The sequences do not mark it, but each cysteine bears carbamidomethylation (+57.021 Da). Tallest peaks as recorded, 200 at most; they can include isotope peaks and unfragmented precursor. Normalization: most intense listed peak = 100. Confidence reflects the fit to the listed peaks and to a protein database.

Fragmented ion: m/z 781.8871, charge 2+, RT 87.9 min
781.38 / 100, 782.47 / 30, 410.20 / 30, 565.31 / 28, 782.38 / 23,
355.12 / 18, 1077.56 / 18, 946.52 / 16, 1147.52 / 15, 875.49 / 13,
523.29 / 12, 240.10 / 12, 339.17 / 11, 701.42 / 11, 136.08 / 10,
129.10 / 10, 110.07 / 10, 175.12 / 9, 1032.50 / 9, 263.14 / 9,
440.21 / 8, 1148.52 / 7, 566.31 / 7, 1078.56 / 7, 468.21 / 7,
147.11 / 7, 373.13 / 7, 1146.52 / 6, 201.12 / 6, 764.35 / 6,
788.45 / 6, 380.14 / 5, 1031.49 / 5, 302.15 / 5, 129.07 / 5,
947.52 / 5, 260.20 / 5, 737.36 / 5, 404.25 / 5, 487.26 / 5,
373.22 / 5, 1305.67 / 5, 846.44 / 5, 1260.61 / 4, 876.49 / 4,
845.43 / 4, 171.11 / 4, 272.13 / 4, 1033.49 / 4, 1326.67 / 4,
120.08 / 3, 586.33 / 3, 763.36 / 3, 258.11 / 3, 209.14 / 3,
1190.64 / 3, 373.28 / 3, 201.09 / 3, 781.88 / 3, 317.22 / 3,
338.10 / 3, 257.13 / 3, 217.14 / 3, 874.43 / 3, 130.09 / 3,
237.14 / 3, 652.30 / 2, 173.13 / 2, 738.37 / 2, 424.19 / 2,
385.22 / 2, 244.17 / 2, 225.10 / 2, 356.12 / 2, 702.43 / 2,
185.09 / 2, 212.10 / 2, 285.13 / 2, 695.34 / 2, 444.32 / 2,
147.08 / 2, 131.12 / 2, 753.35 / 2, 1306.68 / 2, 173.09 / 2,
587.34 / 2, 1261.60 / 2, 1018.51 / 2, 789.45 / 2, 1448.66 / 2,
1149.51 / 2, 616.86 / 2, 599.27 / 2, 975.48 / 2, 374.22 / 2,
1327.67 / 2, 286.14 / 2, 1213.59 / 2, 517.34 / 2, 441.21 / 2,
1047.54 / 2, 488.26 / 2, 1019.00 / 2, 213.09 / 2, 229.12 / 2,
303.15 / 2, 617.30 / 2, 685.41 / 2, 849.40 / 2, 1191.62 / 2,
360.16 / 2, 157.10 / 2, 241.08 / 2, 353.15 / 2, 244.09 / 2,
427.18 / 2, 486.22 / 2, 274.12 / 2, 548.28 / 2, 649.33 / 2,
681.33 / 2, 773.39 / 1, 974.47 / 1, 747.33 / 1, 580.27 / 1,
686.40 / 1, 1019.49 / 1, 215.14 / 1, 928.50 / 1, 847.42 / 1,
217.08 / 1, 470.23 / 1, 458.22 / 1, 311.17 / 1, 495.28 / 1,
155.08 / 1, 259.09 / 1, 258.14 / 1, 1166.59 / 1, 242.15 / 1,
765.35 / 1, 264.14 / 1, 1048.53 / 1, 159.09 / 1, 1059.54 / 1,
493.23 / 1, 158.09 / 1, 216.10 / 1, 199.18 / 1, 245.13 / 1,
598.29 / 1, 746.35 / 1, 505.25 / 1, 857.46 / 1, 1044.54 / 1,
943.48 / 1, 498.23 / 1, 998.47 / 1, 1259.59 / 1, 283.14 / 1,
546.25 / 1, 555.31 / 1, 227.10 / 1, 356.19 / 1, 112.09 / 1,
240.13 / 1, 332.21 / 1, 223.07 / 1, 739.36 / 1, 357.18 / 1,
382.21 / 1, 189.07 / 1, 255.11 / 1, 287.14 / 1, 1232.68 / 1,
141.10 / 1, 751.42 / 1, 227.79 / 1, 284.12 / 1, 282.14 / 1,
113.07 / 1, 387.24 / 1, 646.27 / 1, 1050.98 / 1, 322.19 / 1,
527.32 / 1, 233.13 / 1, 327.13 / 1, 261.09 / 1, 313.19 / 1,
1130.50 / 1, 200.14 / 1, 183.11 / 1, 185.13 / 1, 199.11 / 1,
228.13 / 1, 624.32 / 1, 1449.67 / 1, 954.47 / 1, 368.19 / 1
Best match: EQDIMASSPSLSGIK (almost certain, 99%)
Elemental formula: C65H111N17O25S
Error: -3.9 ppm
Share of listed intensity explained: 23%
Cleavages seen: 12 of 14
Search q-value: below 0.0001
Protein's organism: Mus musculus
Labelled peaks: 355.12 -> b3-H2O; 1077.56 -> y11; 946.52 -> y10; 875.49 -> y9; 240.10 -> b2-H2O; 701.42 -> y7; 129.10 -> y1-H2O; 1078.56 -> y11 isotope; 468.21 -> b4-H2O; 147.11 -> y1; 373.13 -> b3; 788.45 -> y8; 947.52 -> y10 isotope; 260.20 -> y2; 404.25 -> y4; 1305.67 -> y13; 876.49 -> y9 isotope; 258.11 -> b2; 1190.64 -> y12; 317.22 -> y3; 130.09 -> y1-NH3; 1306.68 -> y13 isotope; 587.34 -> y6-NH3; 789.45 -> y8 isotope; 517.34 -> y5; 360.16 -> internal DIM; 241.08 -> b2-NH3; 486.22 -> b4; 773.39 -> p-NH3++; 458.22 -> a4; 1059.54 -> y11-H2O; 357.18 -> internal QDI

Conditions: The sample was prepared from Mus musculus. Peptides were produced with trypsin as the protease. Fragmentation by HCD; spectra measured on Orbitrap Exploris 480.